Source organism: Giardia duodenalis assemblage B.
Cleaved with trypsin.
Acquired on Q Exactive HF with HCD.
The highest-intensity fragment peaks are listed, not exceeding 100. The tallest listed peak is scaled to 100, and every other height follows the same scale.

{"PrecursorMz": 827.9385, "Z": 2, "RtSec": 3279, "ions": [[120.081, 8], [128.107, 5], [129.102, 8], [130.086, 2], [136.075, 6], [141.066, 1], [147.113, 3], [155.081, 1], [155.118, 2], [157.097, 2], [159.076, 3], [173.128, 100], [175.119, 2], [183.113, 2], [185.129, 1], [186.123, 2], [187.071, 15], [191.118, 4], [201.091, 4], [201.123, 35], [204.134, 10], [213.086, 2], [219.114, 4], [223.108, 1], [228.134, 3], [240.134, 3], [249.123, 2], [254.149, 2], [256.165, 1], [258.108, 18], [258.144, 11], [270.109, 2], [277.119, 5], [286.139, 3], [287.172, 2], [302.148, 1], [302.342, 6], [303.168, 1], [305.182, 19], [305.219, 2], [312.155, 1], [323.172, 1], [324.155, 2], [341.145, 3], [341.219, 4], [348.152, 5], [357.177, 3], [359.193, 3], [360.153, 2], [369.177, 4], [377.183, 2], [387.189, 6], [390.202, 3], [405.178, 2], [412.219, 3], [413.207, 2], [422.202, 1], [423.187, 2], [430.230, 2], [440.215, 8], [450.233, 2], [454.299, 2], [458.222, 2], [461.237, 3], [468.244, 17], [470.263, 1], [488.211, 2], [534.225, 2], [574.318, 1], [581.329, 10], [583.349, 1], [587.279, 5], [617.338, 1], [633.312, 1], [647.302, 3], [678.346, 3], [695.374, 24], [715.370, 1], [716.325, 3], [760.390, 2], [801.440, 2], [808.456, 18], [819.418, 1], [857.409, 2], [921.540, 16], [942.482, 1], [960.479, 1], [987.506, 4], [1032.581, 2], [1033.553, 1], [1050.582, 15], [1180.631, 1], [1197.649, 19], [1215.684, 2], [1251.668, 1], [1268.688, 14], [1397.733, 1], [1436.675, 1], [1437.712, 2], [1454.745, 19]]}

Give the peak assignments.
y1 +K = 147.113; y2 +G = 204.134; y3 +T = 305.182; y4 +Y = 468.244; y5 +L = 581.329; y6 +N = 695.374; y7 +I = 808.456; y8 +L = 921.540; y9 +E = 1050.582; y10 +F = 1197.649; y11 +A = 1268.688; y12 +E = 1397.733; y13 +G = 1454.745; b2 +TV = 201.123; b3 +G = 258.144; b4 +E = 387.189; b5 +A = 458.222; y1-H2O = 129.102; y1-NH3 = 130.086; y2-H2O = 186.123; y3-H2O = 287.172; y4-H2O = 450.233; y6-NH3 = 678.346; y9-H2O = 1032.581; y9-NH3 = 1033.553; y10-NH3 = 1180.631; y11-NH3 = 1251.668; b2-H2O = 183.113; b3-H2O = 240.134; b4-H2O = 369.177; b5-H2O = 440.215; b6-H2O = 587.279; b7-H2O = 716.325; a2 = 173.128; a4 = 359.193; a5 = 430.230; p-NH3++ = 819.418; int TG-H2O = 141.066; int VG = 157.097; int TG = 159.076; int GE = 187.071; int AF-CO = 191.118; int AF = 219.114; int IN = 228.134; int FE-CO = 249.123; int GEA = 258.108; int FE = 277.119; int VGE = 286.139; int LIN = 341.219; int EAF = 348.152; int VGEA = 357.177; int FEL = 390.202; int GEAF = 405.178; int LINL = 454.299; int AFEL = 461.237; int ELIN = 470.263; imm F = 120.081; imm Y = 136.075

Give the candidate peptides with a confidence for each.
TVGEAFELINLYTGK
Assignment confidence: 99%
Other candidates: none

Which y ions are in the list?
y1, y2, y3, y4, y5, y6, y7, y8, y9, y10, y11, y12 and y13.

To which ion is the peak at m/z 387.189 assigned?
Peak m/z 387.189 -> b4: the first 4 residues (TVGE), charge 1+.